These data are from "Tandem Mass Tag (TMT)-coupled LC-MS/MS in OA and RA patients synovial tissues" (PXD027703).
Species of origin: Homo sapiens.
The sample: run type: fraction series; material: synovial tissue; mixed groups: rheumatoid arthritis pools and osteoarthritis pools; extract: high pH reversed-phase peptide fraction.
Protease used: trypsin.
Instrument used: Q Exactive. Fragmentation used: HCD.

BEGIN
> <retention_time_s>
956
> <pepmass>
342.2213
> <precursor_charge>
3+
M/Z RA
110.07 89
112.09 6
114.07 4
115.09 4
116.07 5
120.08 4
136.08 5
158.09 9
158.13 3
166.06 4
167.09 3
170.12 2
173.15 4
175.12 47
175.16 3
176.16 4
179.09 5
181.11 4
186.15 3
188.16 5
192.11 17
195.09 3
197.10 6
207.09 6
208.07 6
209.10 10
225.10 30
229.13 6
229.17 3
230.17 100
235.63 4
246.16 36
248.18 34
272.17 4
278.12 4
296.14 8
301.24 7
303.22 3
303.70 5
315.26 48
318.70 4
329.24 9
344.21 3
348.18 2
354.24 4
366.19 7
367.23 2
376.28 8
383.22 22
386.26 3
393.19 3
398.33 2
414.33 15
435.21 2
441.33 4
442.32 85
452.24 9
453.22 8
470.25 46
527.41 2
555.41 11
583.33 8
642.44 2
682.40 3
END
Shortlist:
* [TMT6plex]-IVISHAR (0.99)
Modified residues: a TMT 6/10/11-plex tag on the N-terminus | Precursor mass error: +2.8 ppm | Protein match: von Willebrand factor A domain-containing protein 1 (VWA1, Q6PCB0) | Position in protein: 338-344 | Species: Homo sapiens | Neutral mass: 1023.642 Da | Order taken from the database: none
Annotation: 175.12 = y1, 246.16 = y2, 383.22 = y3, 192.11 = y3++, 470.25 = y4, 235.63 = y4++, 583.33 = y5, 682.40 = y6, 442.32 = b2, 555.41 = b3, 642.44 = b4, 158.09 = y1-NH3, 229.13 = y2-NH3, 366.19 = y3-NH3, 452.24 = y4-H2O, 453.22 = y4-NH3, 315.26 = a1, 414.33 = a2, 527.41 = a3, 181.11 = int(HA-CO), 197.10 = int(SH-CO), 207.09 = int(SH-H2O), 209.10 = int(HA), 225.10 = int(SH), 278.12 = int(SHA-H2O), 296.14 = int(SHA), 110.07 = imm H, 112.09 = imm R-NH3, 230.17 = tag ion